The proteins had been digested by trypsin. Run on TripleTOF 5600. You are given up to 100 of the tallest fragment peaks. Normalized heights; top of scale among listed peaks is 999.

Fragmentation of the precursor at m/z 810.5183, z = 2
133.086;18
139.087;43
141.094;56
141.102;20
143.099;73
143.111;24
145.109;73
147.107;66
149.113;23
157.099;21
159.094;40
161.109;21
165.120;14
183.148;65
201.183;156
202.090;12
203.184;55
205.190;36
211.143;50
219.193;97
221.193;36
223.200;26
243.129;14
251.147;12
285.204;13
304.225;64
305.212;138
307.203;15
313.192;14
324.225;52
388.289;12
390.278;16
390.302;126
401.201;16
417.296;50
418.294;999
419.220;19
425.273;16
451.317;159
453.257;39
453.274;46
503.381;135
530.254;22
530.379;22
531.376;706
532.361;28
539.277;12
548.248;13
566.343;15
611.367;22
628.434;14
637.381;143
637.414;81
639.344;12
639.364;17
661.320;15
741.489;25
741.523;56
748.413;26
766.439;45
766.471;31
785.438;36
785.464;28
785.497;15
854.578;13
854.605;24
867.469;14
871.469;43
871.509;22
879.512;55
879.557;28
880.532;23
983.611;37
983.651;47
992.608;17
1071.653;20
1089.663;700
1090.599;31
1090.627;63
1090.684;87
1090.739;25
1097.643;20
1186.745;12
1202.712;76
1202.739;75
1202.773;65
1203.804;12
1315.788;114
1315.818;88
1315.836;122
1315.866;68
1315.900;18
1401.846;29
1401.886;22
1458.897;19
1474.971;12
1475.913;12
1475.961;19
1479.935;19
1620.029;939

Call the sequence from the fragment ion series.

Precursor neutral mass is 1619.022 Da (m/z 810.5183, charge state 2+).

y ladder as read from the C-terminus, with water plus a proton (19.018) as the base:
y1 451.317: +432.299 = K(+304.21)
y2 637.414: +186.097 = W
y3 766.439: +129.025 = E
y4 879.512: +113.073 = L/I
y5 992.608: +113.096 = L/I
y6 1089.663: +97.055 = P
y7 1202.739: +113.076 = L/I
Intact peptide (MH+) less the final y ion: 417.29 = L/I with the terminal +304.21

The b series is read from the N-terminus and starts from a proton (1.007):
b1 418.294: +417.287 = L/I with the terminal +304.21
b2 531.376: +113.082 = L/I
b3 628.434: +97.058 = P
b4 741.523: +113.089 = L/I
b5 854.605: +113.082 = L/I
b6 983.651: +129.046 = E
Subtracting water and the last b ion from MH+: 618.37 = possibly K(+304.21) + W

The matching peptide is [+304.2054]-LIPILEWK[+304.2054]; 1619.027 Da is its calculated mass. The mass differences alone cannot distinguish L from I.

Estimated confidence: 0.99
Fragment ions:
m/z 159.094: immonium W
m/z 183.148: IP-CO internal
m/z 211.143: IP internal
m/z 305.212: whole tag
m/z 324.225: IPI internal
m/z 390.302: a1
m/z 418.294: b1
m/z 451.317: y1
m/z 453.274: PILE internal
m/z 503.381: a2
m/z 531.376: b2
m/z 628.434: b3
m/z 637.414: y2
m/z 639.344: PILEW internal
m/z 741.523: b4
m/z 748.413: y3-H2O
m/z 766.439: y3
m/z 854.605: b5
m/z 879.512: y4
m/z 983.651: b6
m/z 992.608: y5
m/z 1071.653: y6-H2O
m/z 1089.663: y6
m/z 1090.684: y6+i
m/z 1202.739: y7
m/z 1620.029: precursor